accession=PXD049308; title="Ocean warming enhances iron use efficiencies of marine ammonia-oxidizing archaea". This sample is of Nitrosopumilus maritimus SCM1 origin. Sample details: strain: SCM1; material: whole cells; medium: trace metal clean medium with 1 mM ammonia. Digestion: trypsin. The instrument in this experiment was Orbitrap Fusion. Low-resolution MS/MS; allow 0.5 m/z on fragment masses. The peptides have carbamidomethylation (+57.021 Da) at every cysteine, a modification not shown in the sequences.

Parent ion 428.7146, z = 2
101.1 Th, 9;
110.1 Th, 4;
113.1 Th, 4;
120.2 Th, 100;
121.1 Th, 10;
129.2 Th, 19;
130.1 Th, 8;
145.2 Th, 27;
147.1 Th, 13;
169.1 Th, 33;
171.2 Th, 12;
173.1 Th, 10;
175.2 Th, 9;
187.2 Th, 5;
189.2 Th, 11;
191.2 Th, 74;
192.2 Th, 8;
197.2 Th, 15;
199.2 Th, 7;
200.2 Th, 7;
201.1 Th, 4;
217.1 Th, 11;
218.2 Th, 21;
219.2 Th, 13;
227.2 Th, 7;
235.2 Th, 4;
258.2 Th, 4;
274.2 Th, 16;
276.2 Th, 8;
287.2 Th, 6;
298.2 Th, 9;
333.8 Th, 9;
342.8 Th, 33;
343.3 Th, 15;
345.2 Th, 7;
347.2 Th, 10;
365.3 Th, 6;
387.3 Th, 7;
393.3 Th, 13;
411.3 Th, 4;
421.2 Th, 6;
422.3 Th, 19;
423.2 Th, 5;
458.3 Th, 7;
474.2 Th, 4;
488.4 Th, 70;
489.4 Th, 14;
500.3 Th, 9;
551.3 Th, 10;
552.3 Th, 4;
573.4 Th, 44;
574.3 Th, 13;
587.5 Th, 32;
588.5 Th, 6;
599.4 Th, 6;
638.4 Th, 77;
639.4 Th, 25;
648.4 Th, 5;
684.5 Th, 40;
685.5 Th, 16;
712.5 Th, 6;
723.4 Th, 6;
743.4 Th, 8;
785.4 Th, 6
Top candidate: AFSEGFAK
Assignment confidence: near certain
Modifications: none | Precursor mass error: +2.3 ppm | Bonds covered: 7 of 7 | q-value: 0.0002 | Protein: UPF0284 protein Nmar_0322 (Nmar_0322, A9A434) | Location: 310-317 | Observed mass: 855.415 Da | Residues whose order the peaks leave open: none
Annotation:
101.1 Th, 9 unknown;
110.1 Th, 4 unknown;
113.1 Th, 4 unknown;
120.2 Th, 100 imm F;
121.1 Th, 10 unknown;
129.2 Th, 19 y(1)-18;
130.1 Th, 8 unknown;
145.2 Th, 27 unknown;
147.1 Th, 13 y(1);
169.1 Th, 33 unknown;
171.2 Th, 12 unknown;
173.1 Th, 10 unknown;
175.2 Th, 9 unknown;
187.2 Th, 5 unknown;
189.2 Th, 11 unknown;
191.2 Th, 74 a(2);
192.2 Th, 8 unknown;
197.2 Th, 15 unknown;
199.2 Th, 7 unknown;
200.2 Th, 7 unknown;
201.1 Th, 4 unknown;
217.1 Th, 11 unknown;
218.2 Th, 21 y(2);
219.2 Th, 13 unknown;
227.2 Th, 7 unknown;
235.2 Th, 4 unknown;
258.2 Th, 4 unknown;
274.2 Th, 16 unknown;
276.2 Th, 8 y(5)(2+);
287.2 Th, 6 unknown;
298.2 Th, 9 unknown;
333.8 Th, 9 unknown;
342.8 Th, 33 unknown;
343.3 Th, 15 unknown;
345.2 Th, 7 unknown;
347.2 Th, 10 y(3)-18;
365.3 Th, 6 y(3);
387.3 Th, 7 unknown;
393.3 Th, 13 y(7)(2+);
411.3 Th, 4 unknown;
421.2 Th, 6 unknown;
422.3 Th, 19 y(4);
423.2 Th, 5 y(4) iso1;
458.3 Th, 7 unknown;
474.2 Th, 4 b(5)-18;
488.4 Th, 70 unknown;
489.4 Th, 14 unknown;
500.3 Th, 9 unknown;
551.3 Th, 10 y(5);
552.3 Th, 4 y(5) iso1;
573.4 Th, 44 unknown;
574.3 Th, 13 unknown;
587.5 Th, 32 unknown;
588.5 Th, 6 unknown;
599.4 Th, 6 unknown;
638.4 Th, 77 y(6);
639.4 Th, 25 unknown;
648.4 Th, 5 unknown;
684.5 Th, 40 unknown;
685.5 Th, 16 unknown;
712.5 Th, 6 unknown;
723.4 Th, 6 unknown;
743.4 Th, 8 unknown;
785.4 Th, 6 y(7)